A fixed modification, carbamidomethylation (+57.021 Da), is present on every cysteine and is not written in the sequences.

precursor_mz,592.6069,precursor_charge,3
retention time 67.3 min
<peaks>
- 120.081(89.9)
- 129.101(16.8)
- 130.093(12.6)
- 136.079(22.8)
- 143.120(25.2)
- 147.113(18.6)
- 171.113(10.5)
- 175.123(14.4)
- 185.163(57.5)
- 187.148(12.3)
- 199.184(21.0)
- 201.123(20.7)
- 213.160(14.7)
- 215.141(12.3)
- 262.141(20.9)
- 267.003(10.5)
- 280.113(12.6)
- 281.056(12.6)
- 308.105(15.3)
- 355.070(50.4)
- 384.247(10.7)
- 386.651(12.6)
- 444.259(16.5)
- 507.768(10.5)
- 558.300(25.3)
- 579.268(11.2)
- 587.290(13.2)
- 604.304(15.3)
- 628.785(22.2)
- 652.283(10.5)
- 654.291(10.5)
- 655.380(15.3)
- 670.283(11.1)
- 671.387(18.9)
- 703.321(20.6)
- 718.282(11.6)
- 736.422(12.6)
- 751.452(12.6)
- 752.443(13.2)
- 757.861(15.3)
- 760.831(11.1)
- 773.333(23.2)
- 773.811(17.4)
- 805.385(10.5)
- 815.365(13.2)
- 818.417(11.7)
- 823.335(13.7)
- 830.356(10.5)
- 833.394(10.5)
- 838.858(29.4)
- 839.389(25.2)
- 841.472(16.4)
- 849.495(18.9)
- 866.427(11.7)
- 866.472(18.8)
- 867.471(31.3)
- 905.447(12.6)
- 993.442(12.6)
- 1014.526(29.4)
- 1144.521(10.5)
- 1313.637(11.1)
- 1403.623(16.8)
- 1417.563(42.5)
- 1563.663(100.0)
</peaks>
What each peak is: 147.113 y1 +K | 262.141 y2 +D | 604.304 y5 +NVE | 818.417 y7 +TL | 905.447 y8 +S | 628.785 y11^2+ +VD[Cation:Ca]V | 1403.623 y12 +F | 1563.663 y13 +C | 213.160 b2 +VI | 129.101 y1-H2O | 773.333 y13-H2O^2+ | 773.811 y13-NH3^2+ | 830.356 y14-NH3^2+ | 185.163 a2 | 120.081 imm. F
ID: VICFVDVSTLNVEDK + a calcium ion in place of two protons (+37.947 Da) (site open) 0.90

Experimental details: The study's record names Pan troglodytes and Pongo pygmaeus. Sample conditions: material: sperm cells. Digested with trypsin. Which instrument? Orbitrap Fusion.